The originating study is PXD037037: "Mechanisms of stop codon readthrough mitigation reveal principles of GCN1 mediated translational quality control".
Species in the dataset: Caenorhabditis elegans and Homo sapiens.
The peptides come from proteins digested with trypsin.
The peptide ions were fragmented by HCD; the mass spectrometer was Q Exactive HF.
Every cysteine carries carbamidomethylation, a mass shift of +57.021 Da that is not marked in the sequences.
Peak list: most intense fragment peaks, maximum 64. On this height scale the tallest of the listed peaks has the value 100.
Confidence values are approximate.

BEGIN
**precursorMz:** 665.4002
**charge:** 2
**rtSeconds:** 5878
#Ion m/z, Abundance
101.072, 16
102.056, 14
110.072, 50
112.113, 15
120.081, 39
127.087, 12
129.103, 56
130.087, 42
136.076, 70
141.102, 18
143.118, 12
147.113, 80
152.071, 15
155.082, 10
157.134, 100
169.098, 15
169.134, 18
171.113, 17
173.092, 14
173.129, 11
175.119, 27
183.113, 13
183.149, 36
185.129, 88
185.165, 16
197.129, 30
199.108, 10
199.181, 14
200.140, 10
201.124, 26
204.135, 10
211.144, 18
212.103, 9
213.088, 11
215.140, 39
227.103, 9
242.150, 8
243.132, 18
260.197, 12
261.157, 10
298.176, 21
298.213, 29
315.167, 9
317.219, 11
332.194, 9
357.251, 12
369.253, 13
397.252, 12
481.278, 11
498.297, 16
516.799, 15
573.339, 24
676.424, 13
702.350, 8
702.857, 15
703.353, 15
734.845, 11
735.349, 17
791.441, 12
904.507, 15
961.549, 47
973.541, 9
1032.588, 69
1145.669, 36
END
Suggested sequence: AIIAGIDRYPLK
Est. probability: 0.99
Mods: none
Chemical formula: C62H104N16O16
Precursor error: +3.2 ppm
Explained intensity: 56%
Backbone bonds with an ion: 8 of 11
Source protein: Large ribosomal subunit protein eL27 (rpl-27, P91914)
Organism: Caenorhabditis elegans
Observed mass: 1328.786 Da
Stretches of unproven order: A1-I2, G5-I6, R8-Y9
Peak labels:
* 147.11 = y1
* 260.20 = y2
* 357.25 = y3
* 676.42 = y5
* 791.44 = y6
* 961.55 = y8
* 481.28 = y8++
* 1032.59 = y9
* 516.80 = y9++
* 1145.67 = y10
* 573.34 = y10++
* 185.13 = b2
* 298.21 = b3
* 369.25 = b4
* 973.54 = b9
* 129.10 = y1-H2O
* 130.09 = y1-NH3
* 157.13 = a2
* 143.12 = int(GI-CO)
* 171.11 = int(GI)
* 183.15 = int(PL-CO)
* 211.14 = int(PL)
* 242.15 = int(IAG)
* 136.08 = Imm-Y